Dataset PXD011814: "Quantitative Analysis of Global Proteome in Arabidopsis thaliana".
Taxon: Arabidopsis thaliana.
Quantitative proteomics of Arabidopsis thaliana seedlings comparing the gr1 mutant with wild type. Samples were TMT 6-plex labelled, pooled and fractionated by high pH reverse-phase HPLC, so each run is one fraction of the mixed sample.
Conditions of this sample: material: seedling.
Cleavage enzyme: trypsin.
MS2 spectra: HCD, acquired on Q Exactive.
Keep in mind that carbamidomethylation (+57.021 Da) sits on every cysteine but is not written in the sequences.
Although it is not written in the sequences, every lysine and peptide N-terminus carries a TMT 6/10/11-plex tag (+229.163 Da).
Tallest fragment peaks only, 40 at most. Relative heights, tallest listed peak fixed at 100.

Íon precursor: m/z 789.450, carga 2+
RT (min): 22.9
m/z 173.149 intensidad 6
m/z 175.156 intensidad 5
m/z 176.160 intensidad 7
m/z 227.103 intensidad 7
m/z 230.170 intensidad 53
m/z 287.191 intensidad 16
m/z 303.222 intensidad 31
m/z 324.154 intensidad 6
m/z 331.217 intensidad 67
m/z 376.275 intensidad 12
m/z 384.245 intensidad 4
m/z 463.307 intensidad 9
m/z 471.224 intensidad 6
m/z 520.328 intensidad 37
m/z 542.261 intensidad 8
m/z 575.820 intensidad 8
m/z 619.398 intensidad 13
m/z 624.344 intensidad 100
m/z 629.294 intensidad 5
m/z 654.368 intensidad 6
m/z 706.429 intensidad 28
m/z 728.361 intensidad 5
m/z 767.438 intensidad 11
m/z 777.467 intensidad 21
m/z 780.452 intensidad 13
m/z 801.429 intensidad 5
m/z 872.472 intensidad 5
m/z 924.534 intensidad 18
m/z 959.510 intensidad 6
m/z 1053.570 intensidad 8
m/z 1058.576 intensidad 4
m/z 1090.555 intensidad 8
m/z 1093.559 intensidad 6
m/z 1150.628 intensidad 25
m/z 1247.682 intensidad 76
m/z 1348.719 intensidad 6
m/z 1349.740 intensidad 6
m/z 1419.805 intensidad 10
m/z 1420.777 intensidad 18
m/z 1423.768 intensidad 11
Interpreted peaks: 376.275 y1 | 463.307 y2 | 520.328 y3 | 619.398 y4 | 706.429 y5 | 777.467 y6 | 924.534 y7 | 1053.570 y8 | 1150.628 y9 | 575.820 y9^2+ | 1247.682 y10 | 624.344 y10^2+ | 331.217 b1 | 654.368 b4 | 801.429 b5 | 872.472 b6 | 959.510 b7 | 1058.576 b8 | 303.222 a1 | 780.452 precursor-H2O^2+ | 227.103 int PE | 324.154 int PPE | 471.224 int PPEF | 542.261 int PPEFA | 629.294 int PPEFAS | 230.170 cleaved tag
Candidates, best first:
1. TPPEFASVGSK - 99%
Chemical formula: C66[13C]8H118N14[15N]2O21; Calculated mass: 1576.8867 Da; Share of listed intensity explained: 83%; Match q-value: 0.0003; Order not shown by the fragments: none